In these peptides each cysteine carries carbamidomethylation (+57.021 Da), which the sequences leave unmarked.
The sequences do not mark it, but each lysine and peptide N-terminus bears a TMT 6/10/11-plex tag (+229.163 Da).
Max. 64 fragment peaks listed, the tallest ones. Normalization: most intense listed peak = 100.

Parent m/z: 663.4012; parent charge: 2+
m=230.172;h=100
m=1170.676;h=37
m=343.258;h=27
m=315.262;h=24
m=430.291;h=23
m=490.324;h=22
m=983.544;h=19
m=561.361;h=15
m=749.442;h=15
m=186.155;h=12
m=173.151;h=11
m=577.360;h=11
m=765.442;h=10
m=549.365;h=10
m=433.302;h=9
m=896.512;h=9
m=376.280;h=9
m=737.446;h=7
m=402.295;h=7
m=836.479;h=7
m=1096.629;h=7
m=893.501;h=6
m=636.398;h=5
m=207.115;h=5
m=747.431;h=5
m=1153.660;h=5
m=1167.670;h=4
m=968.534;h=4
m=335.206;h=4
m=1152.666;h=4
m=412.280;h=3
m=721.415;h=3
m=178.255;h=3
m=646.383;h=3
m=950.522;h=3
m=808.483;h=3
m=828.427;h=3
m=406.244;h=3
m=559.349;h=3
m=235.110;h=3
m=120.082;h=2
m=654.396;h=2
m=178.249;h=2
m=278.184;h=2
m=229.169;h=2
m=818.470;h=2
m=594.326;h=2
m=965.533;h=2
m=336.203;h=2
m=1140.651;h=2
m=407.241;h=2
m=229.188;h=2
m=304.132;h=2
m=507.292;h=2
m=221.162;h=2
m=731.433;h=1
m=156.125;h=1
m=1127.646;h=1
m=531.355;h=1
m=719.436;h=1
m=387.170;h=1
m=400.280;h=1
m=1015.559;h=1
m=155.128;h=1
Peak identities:
376.280 → y1 +K
433.302 → y2 +G
490.324 → y3 +G
561.361 → y4 +A
749.442 → y6 +ST
896.512 → y7 +F
983.544 → y8 +S
343.258 → b1 +L
430.291 → b2 +S
577.360 → b3 +F
765.442 → b5 +ST
836.479 → b6 +A
893.501 → b7 +G
950.522 → b8 +G
731.433 → y6-H2O
965.533 → y8-H2O
412.280 → b2-H2O
559.349 → b3-H2O
646.383 → b4-H2O
747.431 → b5-H2O
818.470 → b6-H2O
315.262 → a1
402.295 → a2
549.365 → a3
737.446 → a5
808.483 → a6
654.396 → precursor-H2O^2
207.115 → int(SF-CO)
235.110 → int(SF)
120.082 → Imm-F
230.172 → cleaved tag
Call: LSFSTAGGK
Probability correct: 99%
Other contenders: none
Molecular formula: C54[13C]8H102N12[15N]2O17; Calculated mass: 1324.7756 Da; Cleavages seen: 7 of 8; Protein match: DUF2922 domain-containing protein (Dhaf_0659, B8FVT8); Position in protein: 11-19; Protein's organism: Desulfitobacterium hafniense; Neutral mass: 1324.788 Da; Residues whose order the peaks leave open: S4-T5

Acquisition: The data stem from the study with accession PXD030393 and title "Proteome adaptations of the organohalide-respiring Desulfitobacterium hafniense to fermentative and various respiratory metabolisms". The sample comes from Desulfitobacterium hafniense DCB-2. Experimental condition: strain: DCB-2; material: cells; extract: OFF-Gel peptide fraction; fraction: 12. Proteins were proteolysed with trypsin. Instrument used: Orbitrap Fusion Lumos. Fragmentation used: HCD.